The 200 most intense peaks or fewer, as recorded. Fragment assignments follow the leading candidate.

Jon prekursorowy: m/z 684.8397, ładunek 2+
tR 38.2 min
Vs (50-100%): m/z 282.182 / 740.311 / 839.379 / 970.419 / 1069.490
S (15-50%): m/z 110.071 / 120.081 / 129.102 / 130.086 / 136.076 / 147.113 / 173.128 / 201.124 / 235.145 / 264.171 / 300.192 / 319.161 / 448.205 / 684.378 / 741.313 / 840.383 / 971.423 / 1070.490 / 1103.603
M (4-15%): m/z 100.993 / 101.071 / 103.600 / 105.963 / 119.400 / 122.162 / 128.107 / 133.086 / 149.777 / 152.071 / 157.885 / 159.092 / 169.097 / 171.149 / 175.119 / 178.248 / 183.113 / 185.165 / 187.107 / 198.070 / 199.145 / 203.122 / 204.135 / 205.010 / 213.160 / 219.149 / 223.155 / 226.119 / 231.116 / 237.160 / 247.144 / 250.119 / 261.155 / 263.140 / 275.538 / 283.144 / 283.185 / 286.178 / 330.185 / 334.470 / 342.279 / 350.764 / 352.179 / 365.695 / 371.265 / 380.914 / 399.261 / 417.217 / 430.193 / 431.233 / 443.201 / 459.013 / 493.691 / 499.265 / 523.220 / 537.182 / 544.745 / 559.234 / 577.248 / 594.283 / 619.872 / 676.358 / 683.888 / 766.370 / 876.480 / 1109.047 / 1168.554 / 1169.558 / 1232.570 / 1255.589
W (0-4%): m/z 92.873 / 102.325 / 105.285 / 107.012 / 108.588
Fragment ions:
ion	m/z
y1-18	129.102
y1-17	130.086
imm(Y)	136.076
y1	147.113
int(VV-28)	171.149
a2	173.128
b2-18	183.113
y2-17	187.107
int(VV)	199.145
b2	201.124
int(VM-28)	203.122
y2	204.135
int(VM)	231.116
int(VY-28)	235.145
int(VY)	263.140
b3-18	282.182
b3-18 iso1	283.185
int(SVV)	286.178
b3	300.192
y3	319.161
int(VVM)	330.185
a4	371.265
b4	399.261
int(SVVM)	417.217
y4-18	430.193
y4	448.205
int(MVYE)	523.220
int(YEED)	537.182
y5-18	559.234
y5	577.248
y6	740.311
y6 iso1	741.313
y7	839.379
y7 iso1	840.383
y8	970.419
y8 iso1	971.423
y9	1069.490
y9 iso1	1070.490
y10	1168.554
y10 iso1	1169.558
y11	1255.589
Match: LSVVMVYEEDGK (99%)
Chemical formula: C60H97N13O21S | Monoisotopic mass: 1367.6643 Da | Precursor mass error: +0.4 ppm | Intensity explained: 66%

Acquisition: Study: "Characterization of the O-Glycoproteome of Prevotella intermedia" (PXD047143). The sample originates from Prevotella intermedia ATCC 25611 = DSM 20706. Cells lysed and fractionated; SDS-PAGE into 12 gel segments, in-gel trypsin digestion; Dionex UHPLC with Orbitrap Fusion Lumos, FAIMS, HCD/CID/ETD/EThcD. Cleavage enzyme: trypsin. Spectra from Orbitrap Fusion Lumos.